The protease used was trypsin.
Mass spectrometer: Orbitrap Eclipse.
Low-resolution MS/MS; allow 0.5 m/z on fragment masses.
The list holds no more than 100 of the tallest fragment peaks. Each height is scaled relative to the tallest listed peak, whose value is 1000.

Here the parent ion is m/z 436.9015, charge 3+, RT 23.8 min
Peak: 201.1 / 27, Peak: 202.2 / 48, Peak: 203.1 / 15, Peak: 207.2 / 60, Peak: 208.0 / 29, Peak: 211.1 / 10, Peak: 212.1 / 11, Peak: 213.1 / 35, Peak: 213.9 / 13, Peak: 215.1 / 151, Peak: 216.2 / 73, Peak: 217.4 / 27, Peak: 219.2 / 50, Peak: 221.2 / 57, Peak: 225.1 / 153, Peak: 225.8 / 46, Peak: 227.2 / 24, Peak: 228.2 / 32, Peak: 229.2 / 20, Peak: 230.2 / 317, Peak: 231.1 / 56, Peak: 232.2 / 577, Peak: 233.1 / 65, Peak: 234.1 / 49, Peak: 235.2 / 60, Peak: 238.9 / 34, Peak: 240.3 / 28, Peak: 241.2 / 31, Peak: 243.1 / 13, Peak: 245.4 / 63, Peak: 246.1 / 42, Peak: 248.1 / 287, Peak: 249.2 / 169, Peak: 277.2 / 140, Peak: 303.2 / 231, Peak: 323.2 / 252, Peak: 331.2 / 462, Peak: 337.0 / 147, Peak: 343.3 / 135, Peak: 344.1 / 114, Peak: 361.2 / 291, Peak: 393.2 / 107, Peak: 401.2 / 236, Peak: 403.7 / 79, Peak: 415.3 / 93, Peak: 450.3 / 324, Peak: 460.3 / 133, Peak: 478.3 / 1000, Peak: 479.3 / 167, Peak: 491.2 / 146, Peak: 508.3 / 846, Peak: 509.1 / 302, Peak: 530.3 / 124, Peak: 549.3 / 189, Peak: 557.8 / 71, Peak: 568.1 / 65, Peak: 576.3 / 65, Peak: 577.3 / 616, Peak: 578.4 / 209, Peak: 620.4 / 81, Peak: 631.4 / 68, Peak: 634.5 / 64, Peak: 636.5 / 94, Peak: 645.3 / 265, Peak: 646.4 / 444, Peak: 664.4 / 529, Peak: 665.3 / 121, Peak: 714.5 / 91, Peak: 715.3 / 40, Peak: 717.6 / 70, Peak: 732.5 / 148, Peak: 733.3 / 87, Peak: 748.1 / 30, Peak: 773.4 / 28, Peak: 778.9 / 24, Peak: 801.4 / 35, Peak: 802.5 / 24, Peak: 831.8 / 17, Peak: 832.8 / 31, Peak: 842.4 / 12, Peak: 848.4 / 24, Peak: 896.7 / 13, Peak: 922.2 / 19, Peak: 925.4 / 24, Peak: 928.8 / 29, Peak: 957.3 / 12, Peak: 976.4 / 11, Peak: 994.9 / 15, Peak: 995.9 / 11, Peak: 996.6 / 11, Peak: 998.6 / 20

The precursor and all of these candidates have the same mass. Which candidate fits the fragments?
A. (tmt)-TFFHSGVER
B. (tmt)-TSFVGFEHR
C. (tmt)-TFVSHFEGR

Answer C: (tmt)-TFVSHFEGR.

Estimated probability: 99%
Fragment ions: 232.2: y2+; 361.2: y3+; 508.3: y4+; 645.3: y5+; 323.2: y5++; 732.5: y6+; 331.2: b1+; 478.3: b2+; 577.3: b3+; 664.4: b4+; 801.4: b5+; 401.2: b5++; 215.1: y2-NH3+; 343.3: y3-H2O+; 460.3: b2-H2O+; 646.4: b4-H2O+; 530.3: b7-H2O++; 303.2: a1+; 450.3: a2+; 549.3: a3+; 479.3: b2+ isotope; 509.1: y4+ isotope; 578.4: b3+ isotope; 665.3: b4+ isotope; 733.3: y6+ isotope